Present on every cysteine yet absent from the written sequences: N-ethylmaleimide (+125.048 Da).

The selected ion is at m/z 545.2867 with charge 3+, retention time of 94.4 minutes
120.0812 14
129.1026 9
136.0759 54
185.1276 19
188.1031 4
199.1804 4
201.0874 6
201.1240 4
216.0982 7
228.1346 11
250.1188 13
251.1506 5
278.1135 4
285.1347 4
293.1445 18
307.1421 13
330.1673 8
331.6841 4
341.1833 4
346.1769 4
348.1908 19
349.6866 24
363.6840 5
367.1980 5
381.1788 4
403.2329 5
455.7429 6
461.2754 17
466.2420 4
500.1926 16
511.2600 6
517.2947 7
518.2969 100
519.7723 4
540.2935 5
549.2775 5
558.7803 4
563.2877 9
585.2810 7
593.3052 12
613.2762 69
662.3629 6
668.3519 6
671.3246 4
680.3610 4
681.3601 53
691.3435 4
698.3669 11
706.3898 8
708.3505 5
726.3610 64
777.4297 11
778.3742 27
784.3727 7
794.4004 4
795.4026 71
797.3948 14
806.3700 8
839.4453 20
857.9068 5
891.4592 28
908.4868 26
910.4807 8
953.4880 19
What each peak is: y1 = 185.1276, y2 = 348.1908, y3 = 461.2754, y4 = 518.2969, y5 = 681.3601, y5++ = 341.1833, y6 = 795.4026, y7 = 908.4868, b4 = 500.1926, b5 = 613.2762, b5++ = 307.1421, b6 = 726.3610, b6++ = 363.6840, b7 = 839.4453, b8 = 953.4880, b9++ = 558.7803, y6-NH3 = 778.3742, y7-NH3 = 891.4592, b5-CH4SO = 549.2775, b6-CH4SO = 662.3629, b6-H2O = 708.3505, a5 = 585.2810, a6 = 698.3669, internal-NL = 228.1346, internal-NY-CO = 250.1188, internal-NY = 278.1135, internal-THNL = 466.2420, immonium Y = 136.0759
Match: M(+15.99)THNLLLNYGLYR(+10.01) [confident, 98%]
Precursor error: +3.7 ppm
Explained intensity: 73%
Bonds covered: 9 of 12
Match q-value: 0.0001

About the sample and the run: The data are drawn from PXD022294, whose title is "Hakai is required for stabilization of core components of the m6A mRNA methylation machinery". In terms of species, the sample is from Drosophila melanogaster. Enzyme: trypsin. These are HCD spectra acquired on Q Exactive Plus.